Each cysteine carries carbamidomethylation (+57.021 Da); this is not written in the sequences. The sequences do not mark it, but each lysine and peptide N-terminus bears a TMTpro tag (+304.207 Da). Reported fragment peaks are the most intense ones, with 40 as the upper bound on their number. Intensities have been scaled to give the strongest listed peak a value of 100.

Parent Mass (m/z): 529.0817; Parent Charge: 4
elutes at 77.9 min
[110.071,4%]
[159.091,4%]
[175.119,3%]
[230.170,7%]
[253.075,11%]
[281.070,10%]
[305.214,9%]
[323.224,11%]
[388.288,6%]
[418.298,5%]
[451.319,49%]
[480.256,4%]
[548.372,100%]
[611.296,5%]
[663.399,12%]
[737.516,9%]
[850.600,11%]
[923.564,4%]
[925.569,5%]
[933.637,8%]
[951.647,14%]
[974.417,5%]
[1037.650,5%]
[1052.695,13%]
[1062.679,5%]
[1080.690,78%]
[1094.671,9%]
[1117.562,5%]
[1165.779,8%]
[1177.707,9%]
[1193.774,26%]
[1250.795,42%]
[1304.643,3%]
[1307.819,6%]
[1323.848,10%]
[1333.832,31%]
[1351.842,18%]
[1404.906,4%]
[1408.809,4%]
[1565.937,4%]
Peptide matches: {"KLTELGTVDPK": "99%"}
Elemental formula: C77[13C]21H168N16[15N]6O27 | Precursor error: +0.0 ppm | Intensity explained: 77% | Protein match: Ras GTPase-activating-like protein IQGAP1 (Iqgap1, Q9JKF1) | Protein's organism: Mus musculus | Measured neutral mass: 2112.298 Da
Labelled peaks: 305.214 whole tag, 451.319 y1, 548.372 y2, 663.399 y3, 737.516 b1, 850.600 b2, 933.637 b3-18, 951.647 b3, 1052.695 a4, 1062.679 b4-18, 1080.690 b4, 1165.779 a5, 1193.774 b5, 1250.795 b6, 1323.848 a7, 1333.832 b7-18, 1351.842 b7, 1565.937 b9

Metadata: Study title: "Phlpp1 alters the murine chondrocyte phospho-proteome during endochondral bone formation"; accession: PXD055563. The sample was taken from Mus musculus. Sample conditions: material: chondrocytes; extract: total protein (unenriched); fraction: 01. The digestion used trypsin. Instrument: Orbitrap Fusion Lumos.